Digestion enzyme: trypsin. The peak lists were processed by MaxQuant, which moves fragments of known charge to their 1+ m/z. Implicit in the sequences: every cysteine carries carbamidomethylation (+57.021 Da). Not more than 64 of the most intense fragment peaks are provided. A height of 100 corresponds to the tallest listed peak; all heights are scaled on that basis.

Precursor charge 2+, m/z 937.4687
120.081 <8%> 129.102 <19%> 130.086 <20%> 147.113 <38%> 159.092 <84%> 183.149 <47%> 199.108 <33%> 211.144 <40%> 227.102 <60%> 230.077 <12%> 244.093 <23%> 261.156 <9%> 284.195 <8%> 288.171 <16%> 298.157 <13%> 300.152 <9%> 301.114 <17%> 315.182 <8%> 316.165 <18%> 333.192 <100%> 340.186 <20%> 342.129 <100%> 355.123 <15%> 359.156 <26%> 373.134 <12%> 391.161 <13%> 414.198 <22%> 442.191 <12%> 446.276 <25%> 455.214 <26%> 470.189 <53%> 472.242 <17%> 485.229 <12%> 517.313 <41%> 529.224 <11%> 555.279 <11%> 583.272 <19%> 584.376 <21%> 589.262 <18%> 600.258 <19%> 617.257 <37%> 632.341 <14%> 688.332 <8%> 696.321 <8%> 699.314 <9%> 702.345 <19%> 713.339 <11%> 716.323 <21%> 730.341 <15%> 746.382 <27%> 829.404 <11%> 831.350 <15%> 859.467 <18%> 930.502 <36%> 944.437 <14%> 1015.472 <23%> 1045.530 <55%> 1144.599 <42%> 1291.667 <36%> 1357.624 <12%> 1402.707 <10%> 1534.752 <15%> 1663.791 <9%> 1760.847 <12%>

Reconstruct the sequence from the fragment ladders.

The 2+ precursor ion, m/z 937.4687, has neutral mass 1872.923 Da.

Reading the y ions from the C-terminus, with water plus a proton (19.018) as the start:
y1 147.113: +128.095 = K
y2 333.192: +186.079 = W
y3 446.276: +113.084 = L/I
y4 517.313: +71.037 = A
y5 632.341: +115.028 = D
y6 746.382: +114.041 = N
y7 859.467: +113.085 = L/I
y8 930.502: +71.035 = A
y9 1045.530: +115.028 = D
y10 1144.599: +99.069 = V
y11 1291.667: +147.068 = F
y13 1534.752: +243.085 = possibly D + Q, or E + N, or G + W (order not shown)
y14 1663.791: +129.039 = E
y15 1760.847: +97.056 = P
End of the y ladder to MH+: 113.08 = L/I

b series, N-terminal residue first, counted from a proton (1.007):
b2 211.144: +210.137 = possibly L/I + P (order not shown)
b3 340.186: +129.042 = E
b4 455.214: +115.028 = D
b5 583.272: +128.058 = Q
b6 730.341: +147.069 = F
b7 829.404: +99.063 = V
b8 944.437: +115.033 = D
b9 1015.472: +71.035 = A
b? 1357.624: +342.152 = a gap that this step does not resolve

Assigned peptide LPEDQFVDALNDALWK, theoretical mass 1872.926 Da. The mass differences alone cannot distinguish L from I.

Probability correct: 0.99
Annotation: 120.081 = imm F | 129.102 = y1-H2O | 130.086 = y1-NH3 | 147.113 = y1 | 159.092 = imm W | 183.149 = a2 | 199.108 = internal-PE-CO | 211.144 = b2 | 227.102 = internal-PE | 230.077 = internal-ND | 244.093 = internal-DQ | 301.114 = internal-NDA | 315.182 = y2-H2O | 316.165 = y2-NH3 | 333.192 = y2 | 340.186 = b3 | 342.129 = internal-PED | 355.123 = internal-EDQ-H2O | 373.134 = internal-EDQ | 391.161 = internal-DQF | 414.198 = internal-DALN | 446.276 = y3 | 455.214 = b4 | 470.189 = internal-PEDQ | 517.313 = y4 | 555.279 = a5 | 583.272 = b5 | 617.257 = internal-PEDQF | 632.341 = y5 | 702.345 = a6 | 716.323 = internal-PEDQFV | 730.341 = b6 | 746.382 = y6 | 829.404 = b7 | 859.467 = y7 | 930.502 = y8 | 944.437 = b8 | 1015.472 = b9 | 1045.530 = y9 | 1144.599 = y10 | 1291.667 = y11 | 1357.624 = b12 | 1402.707 = y12-NH3 | 1534.752 = y13 | 1663.791 = y14 | 1760.847 = y15